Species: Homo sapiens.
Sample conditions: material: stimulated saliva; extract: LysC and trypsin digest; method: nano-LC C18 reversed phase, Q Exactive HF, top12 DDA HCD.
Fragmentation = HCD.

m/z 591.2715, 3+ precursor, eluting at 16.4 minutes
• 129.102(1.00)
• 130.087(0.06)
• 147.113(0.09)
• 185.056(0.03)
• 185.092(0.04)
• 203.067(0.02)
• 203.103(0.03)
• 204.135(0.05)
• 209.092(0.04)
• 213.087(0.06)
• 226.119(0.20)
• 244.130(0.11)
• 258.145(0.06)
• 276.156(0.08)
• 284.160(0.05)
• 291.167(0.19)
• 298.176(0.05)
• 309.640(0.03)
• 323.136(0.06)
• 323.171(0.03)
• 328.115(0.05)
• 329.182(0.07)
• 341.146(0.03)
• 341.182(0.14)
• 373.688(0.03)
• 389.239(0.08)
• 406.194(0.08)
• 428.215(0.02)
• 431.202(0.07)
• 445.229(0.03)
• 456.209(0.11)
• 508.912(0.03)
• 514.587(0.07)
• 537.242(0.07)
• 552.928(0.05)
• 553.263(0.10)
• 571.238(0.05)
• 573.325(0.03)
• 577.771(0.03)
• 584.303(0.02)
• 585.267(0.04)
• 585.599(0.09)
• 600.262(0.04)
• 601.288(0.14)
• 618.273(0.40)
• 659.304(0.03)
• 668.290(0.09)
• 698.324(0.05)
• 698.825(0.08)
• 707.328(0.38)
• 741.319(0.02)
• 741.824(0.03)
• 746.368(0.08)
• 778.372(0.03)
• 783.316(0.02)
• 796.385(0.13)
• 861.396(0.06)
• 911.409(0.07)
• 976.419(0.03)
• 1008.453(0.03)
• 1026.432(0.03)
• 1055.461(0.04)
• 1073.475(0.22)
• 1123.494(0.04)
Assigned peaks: 147.113 y1 +K, 204.135 y2 +G, 291.167 y3 +S, 406.194 y4 +D, 618.273 y6 +PD, 309.640 y6^2, 746.368 y7 +K, 373.688 y7^2, 861.396 y8 +D, 431.202 y8^2, 976.419 y9 +D, 1073.475 y10 +P, 537.242 y10^2, 601.288 y11^2 +K, 707.328 y13^2 +PD, 514.587 y14^3 +K, 552.928 y15^3 +D, 456.209 b4, 571.238 b5 +D, 796.385 b7 +KP, 911.409 b8 +D, 1026.432 b9 +D, 577.771 b10^2 +K, 741.319 b13^2 +PDD, 129.102 y1-H2O, 130.087 y1-NH3, 600.262 y6-H2O, 1055.461 y10-H2O, 698.324 y13-H2O^2, 341.146 b3-H2O, 778.372 b7-H2O, 203.067 a2, 428.215 a4, 585.267 p-H2O^3, 585.599 p-NH3^3, 185.092 int(PD-CO), 213.087 int(PD), 244.130 int(DK), 328.115 int(PDD), 341.182 int(DKP), 553.263 int(PDKPD), 668.290 int(PDKPDD), 698.825 y13-H2O^2 13C, 741.824 b13^2 13C
Assignment: DDKPDKPDDKPDDSGK
Confidence in the match: 99%
Chemical formula: C72H114N20O32; Intensity explained: 82%; From protein: Uncharacterized protein C5orf46 (C5orf46, Q6UWT4); Protein's organism: Homo sapiens; Observed mass: 1770.793 Da